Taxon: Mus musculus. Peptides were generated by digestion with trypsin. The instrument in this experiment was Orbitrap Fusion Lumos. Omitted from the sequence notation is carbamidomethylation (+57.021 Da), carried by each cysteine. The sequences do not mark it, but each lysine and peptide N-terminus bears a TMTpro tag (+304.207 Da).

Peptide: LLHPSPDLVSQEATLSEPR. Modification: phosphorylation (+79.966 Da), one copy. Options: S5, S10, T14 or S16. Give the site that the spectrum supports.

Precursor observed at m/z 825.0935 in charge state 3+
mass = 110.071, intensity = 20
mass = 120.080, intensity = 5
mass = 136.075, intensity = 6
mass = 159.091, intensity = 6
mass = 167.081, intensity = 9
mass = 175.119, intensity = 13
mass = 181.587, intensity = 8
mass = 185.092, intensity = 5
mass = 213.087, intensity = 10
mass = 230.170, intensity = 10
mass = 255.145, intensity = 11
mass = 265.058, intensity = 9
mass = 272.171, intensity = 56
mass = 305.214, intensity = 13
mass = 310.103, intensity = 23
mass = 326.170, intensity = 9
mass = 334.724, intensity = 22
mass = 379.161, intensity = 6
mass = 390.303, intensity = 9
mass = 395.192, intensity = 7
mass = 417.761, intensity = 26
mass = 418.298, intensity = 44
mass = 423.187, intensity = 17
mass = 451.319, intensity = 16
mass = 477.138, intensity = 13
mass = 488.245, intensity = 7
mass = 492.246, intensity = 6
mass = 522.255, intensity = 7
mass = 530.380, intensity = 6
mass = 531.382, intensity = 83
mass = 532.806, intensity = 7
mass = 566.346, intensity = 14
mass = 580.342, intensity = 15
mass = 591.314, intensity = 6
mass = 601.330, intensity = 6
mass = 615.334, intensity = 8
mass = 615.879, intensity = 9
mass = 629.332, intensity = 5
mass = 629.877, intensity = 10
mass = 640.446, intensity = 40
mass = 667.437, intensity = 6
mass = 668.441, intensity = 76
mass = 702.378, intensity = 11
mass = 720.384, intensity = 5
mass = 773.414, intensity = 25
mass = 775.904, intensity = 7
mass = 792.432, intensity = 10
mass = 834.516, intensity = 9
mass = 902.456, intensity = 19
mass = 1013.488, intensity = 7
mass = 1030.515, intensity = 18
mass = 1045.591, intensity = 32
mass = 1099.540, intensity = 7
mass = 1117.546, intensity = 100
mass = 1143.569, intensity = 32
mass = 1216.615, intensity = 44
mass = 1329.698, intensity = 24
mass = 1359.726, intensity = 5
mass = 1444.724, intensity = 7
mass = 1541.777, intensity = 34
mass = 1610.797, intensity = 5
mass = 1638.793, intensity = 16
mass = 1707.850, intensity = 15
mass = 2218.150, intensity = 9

y10 at 1117.546, y11 at 1216.615 and y14 at 1541.777 will fit S5 but will not fit S10. A fit to y10 at 1117.546, y11 at 1216.615 and y14 at 1541.777 is obtained with S5 and not with T14. Evidence: y10 at 1117.546, y11 at 1216.615 and y14 at 1541.777. Fits S5. Does not fit S16. The residue carrying it is S5: LLHPS(ph)PDLVSQEATLSEPR.

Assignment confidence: near certain, 99%
Peak labels: 110.071 -> Imm-H | 175.119 -> y1 | 185.092 -> internal PD-CO | 213.087 -> internal PD | 255.145 -> y2-NH3 | 265.058 -> internal PS(ph) | 272.171 -> y2 | 305.214 -> whole tag | 326.170 -> internal PDL | 334.724 -> b3^2 | 390.303 -> a1 | 417.761 -> b5-H3PO4^2 | 418.298 -> b1 | 477.138 -> internal PS(ph)PD | 488.245 -> y4 | 531.382 -> b2 | 580.342 -> b8-H3PO4^2 | 601.330 -> y5 | 629.332 -> b8^2 | 629.877 -> b9-H3PO4^2 | 640.446 -> a3 | 668.441 -> b3 | 702.378 -> y6 | 773.414 -> y7 | 792.432 -> p-H3PO4^3 | 834.516 -> b5-H3PO4 | 902.456 -> y8 | 1013.488 -> y9-NH3 | 1030.515 -> y9 | 1099.540 -> y10-H2O | 1117.546 -> y10 | 1216.615 -> y11 | 1329.698 -> y12 | 1444.724 -> y13 | 1541.777 -> y14 | 1610.797 -> y15-H3PO4 | 1707.850 -> y16-H3PO4